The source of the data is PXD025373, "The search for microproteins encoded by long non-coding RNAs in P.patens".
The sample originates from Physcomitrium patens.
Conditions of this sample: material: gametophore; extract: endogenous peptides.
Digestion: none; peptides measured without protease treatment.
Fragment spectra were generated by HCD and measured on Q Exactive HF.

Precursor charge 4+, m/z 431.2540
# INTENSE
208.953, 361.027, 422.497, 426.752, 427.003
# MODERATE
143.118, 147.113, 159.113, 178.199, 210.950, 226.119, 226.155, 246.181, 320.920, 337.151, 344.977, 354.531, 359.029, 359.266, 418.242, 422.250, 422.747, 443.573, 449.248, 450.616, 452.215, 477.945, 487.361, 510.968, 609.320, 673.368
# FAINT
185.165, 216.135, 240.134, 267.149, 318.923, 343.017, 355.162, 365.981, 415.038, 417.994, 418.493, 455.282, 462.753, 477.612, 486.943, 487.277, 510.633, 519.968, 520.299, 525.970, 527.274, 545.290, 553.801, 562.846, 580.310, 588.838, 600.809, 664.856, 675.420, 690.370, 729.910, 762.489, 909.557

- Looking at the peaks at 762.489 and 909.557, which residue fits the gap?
  The observed gap, 147.068, agrees with the residue mass of phenylalanine (F), 147.068.

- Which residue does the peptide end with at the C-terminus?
  It is lysine (K).

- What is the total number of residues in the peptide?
  Number of residues: 14.

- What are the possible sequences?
  EDKPKSKFFQKIVK - 99%

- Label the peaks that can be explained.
    147.11 y1
  216.14 int. KS
  226.16 int. KP
  246.18 y2
  355.16 b3-18
  359.27 y3
  426.75 prec-18^4+
  427.00 prec-17^4+
  450.62 y11^3+
  452.22 b4-18
  455.28 y7^2+
  487.36 y4
  525.97 b13^3+
  545.29 b9-18^2+
  562.85 y9^2+
  580.31 b5-18
  609.32 b10-18^2+
  673.37 b11-18^2+
  675.42 y11^2+
  729.91 b12-18^2+
  762.49 y6
  909.56 y7

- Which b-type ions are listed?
  b13.

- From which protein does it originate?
  Uncharacterized protein (LOC112275815, A9SVQ5), residues 325 to 338.

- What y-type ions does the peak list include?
  y1, y2, y3, y4, y6, y7, y9 and y11.